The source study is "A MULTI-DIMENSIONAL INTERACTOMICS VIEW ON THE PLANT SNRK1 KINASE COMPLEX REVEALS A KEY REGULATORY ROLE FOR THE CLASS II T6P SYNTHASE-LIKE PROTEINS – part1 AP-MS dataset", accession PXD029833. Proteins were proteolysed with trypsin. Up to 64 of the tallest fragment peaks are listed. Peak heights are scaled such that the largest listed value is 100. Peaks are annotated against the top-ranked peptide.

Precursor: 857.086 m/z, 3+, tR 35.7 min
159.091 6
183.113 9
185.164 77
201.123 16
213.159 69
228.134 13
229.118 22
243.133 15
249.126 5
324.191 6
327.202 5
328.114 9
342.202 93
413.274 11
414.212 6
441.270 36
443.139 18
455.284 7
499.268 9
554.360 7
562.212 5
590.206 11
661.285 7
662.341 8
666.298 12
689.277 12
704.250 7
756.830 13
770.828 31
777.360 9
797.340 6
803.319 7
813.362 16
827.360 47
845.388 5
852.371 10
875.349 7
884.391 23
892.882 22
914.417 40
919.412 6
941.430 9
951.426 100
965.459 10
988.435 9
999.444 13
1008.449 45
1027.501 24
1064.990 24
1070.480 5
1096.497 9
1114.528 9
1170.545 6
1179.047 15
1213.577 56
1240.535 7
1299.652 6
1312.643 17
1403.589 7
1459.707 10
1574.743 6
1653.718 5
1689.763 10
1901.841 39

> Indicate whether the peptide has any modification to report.
No, none.

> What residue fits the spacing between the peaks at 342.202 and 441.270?
The interval measures 99.068 and matches valine (V), residue mass 99.068.

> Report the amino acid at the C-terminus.
Valine (V).

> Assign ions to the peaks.
249.126 is y2 +MV; 499.268 is y4 +HL; 777.360 is y6 +DY; 914.417 is y7 +H; 1027.501 is y8 +I; 1213.577 is y9 +W; 1312.643 is y10 +V; 1459.707 is y11 +F; 1574.743 is y12 +D; 1689.763 is y13 +D; 845.388 is y13^2; 1901.841 is y15 +PD; 951.426 is y15^2; 1008.449 is y16^2 +N; 1064.990 is y17^2 +I; 1114.528 is y18^2 +V; 1179.047 is y19^2 +E; 213.159 is b2 +VI; 342.202 is b3 +E; 441.270 is b4 +V; 999.444 is y16-H2O^2; 324.191 is b3-H2O; 185.164 is a2; 413.274 is a4; 201.123 is internal-EV-CO; 228.134 is internal-IN; 229.118 is internal-EV; 243.133 is internal-IE; 327.202 is internal-VIN; 328.114 is internal-PDD; 414.212 is internal-YHL; 443.139 is internal-PDDD; 455.284 is internal-IEVI; 590.206 is internal-PDDDF; 689.277 is internal-PDDDFV; 159.091 is imm W

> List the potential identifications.
VIEVINPDDDFVWIHDYHLMV [99%]

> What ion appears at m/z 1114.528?
m/z 1114.528 represents y18^2, namely the last 18 residues (VINPDDDFVWIHDYHLMV), charge 2+.

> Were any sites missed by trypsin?
Zero.